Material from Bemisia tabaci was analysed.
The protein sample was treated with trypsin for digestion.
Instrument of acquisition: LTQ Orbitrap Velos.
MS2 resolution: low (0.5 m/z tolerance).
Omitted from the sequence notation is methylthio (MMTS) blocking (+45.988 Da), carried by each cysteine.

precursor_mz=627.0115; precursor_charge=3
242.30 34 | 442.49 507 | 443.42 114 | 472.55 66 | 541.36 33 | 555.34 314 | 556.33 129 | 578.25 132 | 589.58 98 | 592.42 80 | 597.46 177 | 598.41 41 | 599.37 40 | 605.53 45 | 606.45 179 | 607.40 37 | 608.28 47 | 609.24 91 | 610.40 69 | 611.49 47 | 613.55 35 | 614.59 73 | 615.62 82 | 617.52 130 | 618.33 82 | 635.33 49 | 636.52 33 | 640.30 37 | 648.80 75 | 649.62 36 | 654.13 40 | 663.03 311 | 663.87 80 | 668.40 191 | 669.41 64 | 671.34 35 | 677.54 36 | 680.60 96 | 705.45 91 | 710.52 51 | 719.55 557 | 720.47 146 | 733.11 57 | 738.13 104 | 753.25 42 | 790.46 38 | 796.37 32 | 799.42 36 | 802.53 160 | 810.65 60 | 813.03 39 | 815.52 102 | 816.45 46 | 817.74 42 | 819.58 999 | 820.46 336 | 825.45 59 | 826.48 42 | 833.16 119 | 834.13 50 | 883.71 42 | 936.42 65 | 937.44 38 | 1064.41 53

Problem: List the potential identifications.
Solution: LKYDDWDKFILPIGR
ID confidence: 99%

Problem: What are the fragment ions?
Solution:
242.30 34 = b2 | 442.49 507 = y4 or b10³⁺ | 443.42 114 = none | 472.55 66 = y8²⁺ | 541.36 33 = none | 555.34 314 = y5 | 556.33 129 = y5 iso1 | 578.25 132 = none | 589.58 98 = y14³⁺ | 592.42 80 = none | 597.46 177 = b9-H2O²⁺ | 598.41 41 = none | 599.37 40 = none | 605.53 45 = none | 606.45 179 = b9²⁺ | 607.40 37 = none | 608.28 47 = none | 609.24 91 = none | 610.40 69 = none | 611.49 47 = none | 613.55 35 = none | 614.59 73 = none | 615.62 82 = none | 617.52 130 = none | 618.33 82 = none | 635.33 49 = b5 | 636.52 33 = none | 640.30 37 = none | 648.80 75 = none | 649.62 36 = none | 654.13 40 = none | 663.03 311 = b10²⁺ | 663.87 80 = none | 668.40 191 = y6 | 669.41 64 = y6 iso1 | 671.34 35 = none | 677.54 36 = none | 680.60 96 = y11²⁺ | 705.45 91 = none | 710.52 51 = none | 719.55 557 = b11²⁺ | 720.47 146 = none | 733.11 57 = none | 738.13 104 = y12²⁺ | 753.25 42 = none | 790.46 38 = none | 796.37 32 = none | 799.42 36 = none | 802.53 160 = none | 810.65 60 = none | 813.03 39 = none | 815.52 102 = y7 | 816.45 46 = y7 iso1 | 817.74 42 = none | 819.58 999 = y13²⁺ | 820.46 336 = none | 825.45 59 = none | 826.48 42 = none | 833.16 119 = none | 834.13 50 = none | 883.71 42 = y14²⁺ | 936.42 65 = b7 | 937.44 38 = b7 iso1 | 1064.41 53 = b8

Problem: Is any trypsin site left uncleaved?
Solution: 2 missed, following K2 and K8.

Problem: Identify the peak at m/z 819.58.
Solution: m/z 819.58 is y13²⁺: the last 13 residues (YDDWDKFILPIGR), charge 2+.

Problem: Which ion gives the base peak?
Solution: m/z 819.58 is labelled y13²⁺, which refers to the last 13 residues (YDDWDKFILPIGR), charge 2+.